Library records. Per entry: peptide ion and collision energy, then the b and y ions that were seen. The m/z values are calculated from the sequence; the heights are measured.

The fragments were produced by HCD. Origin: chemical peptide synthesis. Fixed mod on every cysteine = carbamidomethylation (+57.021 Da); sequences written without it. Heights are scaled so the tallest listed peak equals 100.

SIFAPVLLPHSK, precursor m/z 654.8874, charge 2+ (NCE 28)
- 147.113 [2.00%] "y1"
- 201.123 [24.00%] "b2"
- 234.145 [2.00%] "y2"
- 348.192 [43.99%] "b3"
- 371.204 [1.00%] "y3"
- 419.229 [11.00%] "b4"
- 445.777 [46.00%] "y8^2"
- 468.257 [31.01%] "y4"
- 481.295 [6.00%] "y9^2"
- 554.829 [6.00%] "y10^2"
- 581.341 [7.00%] "y5"
- 694.425 [11.00%] "y6"
- 728.434 [2.00%] "b7"
- 793.493 [5.00%] "y7"
- 890.546 [100.00%] "y8"
- 961.583 [18.01%] "y9"
- 1108.651 [22.00%] "y10"

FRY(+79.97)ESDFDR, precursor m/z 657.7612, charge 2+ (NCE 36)
- 175.119 [100.00%] "y1"
- 290.146 [8.00%] "y2"
- 304.177 [11.00%] "b2"
- 382.144 [1.00%] "b5^2"
- 437.214 [72.02%] "y3"
- 439.658 [4.00%] "b6^2"
- 547.206 [4.00%] "b3"
- 552.241 [6.00%] "y4"
- 584.227 [7.00%] "y8^2"
- 639.273 [20.00%] "y5"
- 676.249 [11.00%] "b4"
- 763.281 [6.00%] "b5"
- 768.316 [13.00%] "y6"
- 878.308 [93.02%] "b6"
- 1011.346 [24.00%] "y7"
- 1025.376 [10.00%] "b7"
- 1140.403 [35.01%] "b8"

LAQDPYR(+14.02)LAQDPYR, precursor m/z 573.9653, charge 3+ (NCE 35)
- 175.119 [14.00%] "y1"
- 185.128 [13.00%] "b2"
- 338.182 [2.00%] "y2"
- 435.235 [100.00%] "y3"
- 550.262 [1.00%] "y4"
- 598.315 [1.00%] "y9^2"
- 646.841 [87.99%] "y10^2"
- 678.321 [3.00%] "y5"
- 704.354 [12.00%] "y11^2"
- 749.358 [5.00%] "y6"
- 768.384 [18.99%] "y12^2"
- 803.902 [28.00%] "y13^2"
- 858.447 [41.99%] "b7"
- 862.442 [6.00%] "y7"

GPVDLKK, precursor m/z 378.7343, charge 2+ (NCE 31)
- 147.113 [37.01%] "y1"
- 155.081 [100.00%] "b2"
- 254.150 [11.00%] "b3"
- 275.208 [37.99%] "y2"
- 350.224 [40.99%] "y6^2"
- 369.177 [11.00%] "b4"
- 388.292 [45.00%] "y3"
- 482.261 [6.00%] "b5"
- 503.319 [74.02%] "y4"
- 602.387 [95.02%] "y5"

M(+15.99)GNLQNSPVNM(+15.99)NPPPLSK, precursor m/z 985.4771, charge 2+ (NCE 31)
- 147.113 [2.00%] "y1"
- 205.064 [23.00%] "b2"
- 234.145 [10.00%] "y2"
- 319.107 [27.00%] "b3"
- 432.191 [20.00%] "b4"
- 444.282 [15.00%] "y4"
- 541.334 [37.01%] "y5"
- 560.250 [7.00%] "b5"
- 605.318 [3.00%] "y11^2"
- 638.387 [100.00%] "y6"
- 674.293 [4.00%] "b6"
- 752.430 [8.00%] "y7"
- 761.325 [7.00%] "b7"
- 899.466 [3.00%] "y8"
- 957.446 [2.00%] "b9"
- 1013.508 [7.00%] "y9"
- 1112.577 [2.00%] "y10"
- 1209.630 [21.00%] "y11"
- 1296.662 [11.00%] "y12"
- 1332.567 [2.00%] "b12"
- 1410.705 [9.00%] "y13"
- 1538.763 [2.00%] "y14"

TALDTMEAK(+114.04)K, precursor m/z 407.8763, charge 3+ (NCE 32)
- 147.113 [56.01%] "y1"
- 173.092 [100.00%] "b2"
- 286.176 [18.01%] "b3"
- 389.251 [79.00%] "y2"
- 401.203 [27.00%] "b4"
- 460.288 [97.02%] "y3"
- 502.251 [20.00%] "b5"
- 589.330 [100.00%] "y4"
- 720.371 [40.99%] "y5"
- 821.419 [39.99%] "y6"
- 936.445 [34.01%] "y7"

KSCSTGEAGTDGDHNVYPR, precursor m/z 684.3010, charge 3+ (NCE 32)
- 175.119 [20.01%] "y1"
- 216.134 [20.01%] "b2"
- 272.172 [71.43%] "y2"
- 376.165 [14.29%] "b3"
- 393.206 [68.58%] "y6^2"
- 435.235 [80.02%] "y3"
- 450.720 [8.57%] "y7^2"
- 479.230 [80.02%] "y8^2"
- 534.303 [51.42%] "y4"
- 536.744 [14.29%] "y9^2"
- 587.268 [14.29%] "y10^2"
- 615.779 [17.15%] "y11^2"
- 648.346 [100.00%] "y5"
- 651.297 [54.30%] "y12^2"
- 702.278 [31.42%] "b14^2"
- 715.818 [22.85%] "y13^2"
- 744.329 [34.29%] "y14^2"
- 750.309 [42.86%] "b7"
- 759.300 [37.14%] "b15^2"
- 785.405 [65.74%] "y6"
- 794.853 [37.14%] "y15^2"
- 808.834 [8.57%] "b16^2"
- 821.346 [20.01%] "b8"
- 838.369 [42.86%] "y16^2"
- 878.367 [14.29%] "b9"
- 900.432 [14.29%] "y7"
- 918.384 [25.71%] "y17^2"
- 957.454 [59.99%] "y8"
- 961.900 [37.14%] "y18^2"
- 1072.481 [34.29%] "y9"
- 1094.442 [22.85%] "b11"
- 1173.528 [14.29%] "y10"
- 1230.550 [57.14%] "y11"
- 1266.490 [31.42%] "b13"
- 1301.587 [25.71%] "y12"
- 1487.651 [11.43%] "y14"

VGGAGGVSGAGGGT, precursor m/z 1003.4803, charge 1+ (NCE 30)
- 214.119 [4.00%] "b3"
- 285.156 [18.01%] "b4"
- 291.130 [13.00%] "y4"
- 342.177 [15.00%] "b5"
- 362.167 [14.00%] "y5"
- 399.199 [99.02%] "b6"
- 419.188 [22.00%] "y6"
- 498.267 [39.99%] "b7"
- 506.221 [100.00%] "y7"
- 585.299 [22.00%] "b8"
- 605.289 [12.00%] "y8"
- 642.321 [23.00%] "b9"
- 662.310 [15.00%] "y9"
- 713.358 [37.99%] "b10"
- 719.332 [22.00%] "y10"
- 770.379 [13.00%] "b11"
- 790.369 [8.00%] "y11"
- 827.401 [16.00%] "b12"
- 847.390 [20.00%] "y12"
- 884.422 [14.00%] "b13"
- 904.412 [15.00%] "y13"

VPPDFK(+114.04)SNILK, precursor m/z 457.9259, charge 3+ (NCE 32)
- 147.113 [85.99%] "y1"
- 197.128 [50.00%] "b2"
- 244.166 [4.00%] "y4^2"
- 260.197 [64.99%] "y2"
- 373.281 [17.00%] "y3"
- 408.751 [2.00%] "y6^2"
- 409.208 [4.00%] "b4"
- 482.285 [8.00%] "y7^2"
- 487.324 [17.00%] "y4"
- 539.798 [3.00%] "y8^2"
- 574.356 [77.98%] "y5"
- 588.325 [100.00%] "y9^2"
- 636.851 [75.00%] "y10^2"
- 816.494 [14.00%] "y6"
- 963.562 [18.99%] "y7"
- 1078.589 [27.00%] "y8"
- 1175.642 [12.00%] "y9"

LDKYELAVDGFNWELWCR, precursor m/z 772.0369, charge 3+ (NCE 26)
- 175.119 [15.00%] "y1"
- 229.118 [3.00%] "b2"
- 317.660 [3.00%] "y4^2"
- 335.150 [40.99%] "y2"
- 357.213 [5.00%] "b3"
- 417.224 [4.00%] "b7^2"
- 466.758 [3.00%] "b8^2"
- 475.221 [12.00%] "y6^2"
- 520.277 [7.00%] "b4"
- 521.229 [83.98%] "y3"
- 524.271 [5.00%] "b9^2"
- 532.243 [7.00%] "y7^2"
- 552.782 [3.00%] "b10^2"
- 605.777 [2.00%] "y8^2"
- 634.313 [93.02%] "y4"
- 649.319 [18.01%] "b5"
- 683.338 [5.00%] "b12^2"
- 691.801 [2.00%] "y10^2"
- 741.335 [4.00%] "y11^2"
- 762.403 [27.00%] "b6"
- 763.356 [100.00%] "y5"
- 776.378 [10.00%] "b13^2"
- 833.440 [42.99%] "b7"
- 840.899 [4.00%] "b14^2"
- 897.441 [2.00%] "b15^2"
- 932.509 [28.00%] "b8"
- 949.435 [66.02%] "y6"
- 1043.496 [2.00%] "y16^2"
- 1047.536 [13.00%] "b9"
- 1063.478 [52.00%] "y7"
- 1104.557 [20.00%] "b10"
- 1210.546 [6.00%] "y8"
- 1251.626 [11.00%] "b11"
- 1267.568 [13.00%] "y9"
- 1365.668 [15.00%] "b12"
- 1382.595 [17.00%] "y10"
- 1481.663 [2.00%] "y11"
- 1551.748 [3.00%] "b13"
- 1680.790 [2.00%] "b14"
- 1793.875 [2.00%] "b15"

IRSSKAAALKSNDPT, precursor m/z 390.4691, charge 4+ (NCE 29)
- 120.066 [49.49%] "y1"
- 217.118 [49.49%] "y2"
- 270.192 [16.16%] "b2"
- 322.198 [81.84%] "b6^2"
- 357.716 [48.49%] "b7^2"
- 393.235 [29.30%] "b8^2"
- 409.910 [26.27%] "b12^3"
- 444.257 [38.38%] "b4"
- 448.253 [100.00%] "b13^3"
- 449.777 [39.40%] "b9^2"
- 513.825 [26.27%] "b10^2"
- 558.306 [50.49%] "y11^2"
- 572.352 [57.57%] "b5"
- 614.362 [24.24%] "b12^2"
- 643.389 [20.20%] "b6"
- 671.875 [26.27%] "b13^2"